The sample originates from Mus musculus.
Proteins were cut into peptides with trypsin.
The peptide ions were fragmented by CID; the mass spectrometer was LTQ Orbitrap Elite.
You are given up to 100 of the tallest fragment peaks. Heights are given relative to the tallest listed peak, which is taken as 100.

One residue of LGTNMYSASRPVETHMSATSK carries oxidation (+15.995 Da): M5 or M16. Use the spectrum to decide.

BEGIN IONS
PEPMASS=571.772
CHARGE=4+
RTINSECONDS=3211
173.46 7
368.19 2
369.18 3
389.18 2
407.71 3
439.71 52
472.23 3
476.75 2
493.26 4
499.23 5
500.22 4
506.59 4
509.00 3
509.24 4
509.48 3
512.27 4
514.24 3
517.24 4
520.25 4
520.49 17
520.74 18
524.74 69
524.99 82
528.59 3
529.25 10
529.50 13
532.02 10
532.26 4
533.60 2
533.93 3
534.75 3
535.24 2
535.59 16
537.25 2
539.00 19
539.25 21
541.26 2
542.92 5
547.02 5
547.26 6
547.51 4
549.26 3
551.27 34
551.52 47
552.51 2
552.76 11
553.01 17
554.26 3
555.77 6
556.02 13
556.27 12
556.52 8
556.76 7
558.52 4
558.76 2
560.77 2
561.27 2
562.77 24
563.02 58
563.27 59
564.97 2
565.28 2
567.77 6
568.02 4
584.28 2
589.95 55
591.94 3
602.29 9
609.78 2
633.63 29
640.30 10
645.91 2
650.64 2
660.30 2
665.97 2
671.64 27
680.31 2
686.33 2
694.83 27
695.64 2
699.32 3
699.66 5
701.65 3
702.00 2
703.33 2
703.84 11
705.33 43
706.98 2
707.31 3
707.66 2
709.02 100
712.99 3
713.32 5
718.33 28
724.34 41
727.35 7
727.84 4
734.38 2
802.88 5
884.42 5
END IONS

Evidence: y8^2 at 439.71, y15^3 at 535.59 and y16^3 at 589.95. Fits M16. Does not fit M5. site: M16 | peptide: LGTNMYSASRPVETHM[Oxidation]SATSK.

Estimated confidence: almost certain, 99%
Annotated peaks: 493.26: y5 | 640.30: y6 | 389.18: y7^2 | 439.71: y8^2 | 602.29: y11^2 | 506.59: y14^3 | 802.88: y15^2 | 535.59: y15^3 | 884.42: y16^2 | 589.95: y16^3 | 633.63: y17^3 | 671.64: y18^3 | 705.33: y19^3 | 529.25: y19^4 | 724.34: y20^3 | 517.24: b5 | 680.31: b6 | 541.26: b10^2 | 703.84: b13^2 | 713.32: b20^3 | 407.71: y8-64^2 | 368.19: b4-18 | 369.18: b4-17 | 499.23: b5-18 | 500.22: b5-17 | 532.26: b10-18^2 | 694.83: b13-18^2 | 555.77: prec-64^4 | 529.50: y19^4 M+1 | 556.02: prec-64^4 M+1